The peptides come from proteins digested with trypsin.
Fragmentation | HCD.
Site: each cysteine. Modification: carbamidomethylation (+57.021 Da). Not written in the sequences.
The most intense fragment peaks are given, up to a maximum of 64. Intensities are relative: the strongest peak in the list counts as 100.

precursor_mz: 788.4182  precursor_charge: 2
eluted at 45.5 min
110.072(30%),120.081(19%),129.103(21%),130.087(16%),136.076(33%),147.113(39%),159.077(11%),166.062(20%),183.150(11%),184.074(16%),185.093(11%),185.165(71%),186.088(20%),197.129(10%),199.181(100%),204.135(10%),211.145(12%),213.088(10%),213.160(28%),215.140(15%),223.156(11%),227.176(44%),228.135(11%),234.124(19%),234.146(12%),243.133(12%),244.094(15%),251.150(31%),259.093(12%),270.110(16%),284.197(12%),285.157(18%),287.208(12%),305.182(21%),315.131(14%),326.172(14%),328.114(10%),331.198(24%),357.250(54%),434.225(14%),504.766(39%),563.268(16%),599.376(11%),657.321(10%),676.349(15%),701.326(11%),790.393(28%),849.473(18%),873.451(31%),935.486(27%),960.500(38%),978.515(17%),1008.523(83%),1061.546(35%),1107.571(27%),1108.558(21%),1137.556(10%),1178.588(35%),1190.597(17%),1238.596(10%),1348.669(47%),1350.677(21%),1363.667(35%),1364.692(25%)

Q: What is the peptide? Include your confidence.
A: LVGQAEESYLEPIK
ID confidence: 98%

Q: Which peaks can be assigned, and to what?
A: y1 (147.113); y3 (357.250); y5 (599.376); y7 (849.473); y8 (978.515); y10 (1178.588); y12 (1363.667); b2 (213.160); y1-H2O (129.103); y1-NH3 (130.087); y8-H2O (960.500); a2 (185.165); int VGQ (285.157); imm(Y) (136.076)
Further peaks fit a co-eluting peptide: ILGTETGINLEETGK, charge 2, m/z 787.92; its peaks: y2 (204.135); b2 (227.176); b3 (284.197); y3 (305.182); y4 (434.225); y5 (563.268); y6 (676.349); y7 (790.393); y10 (1061.546); y11 (1190.597); y13 (1348.669)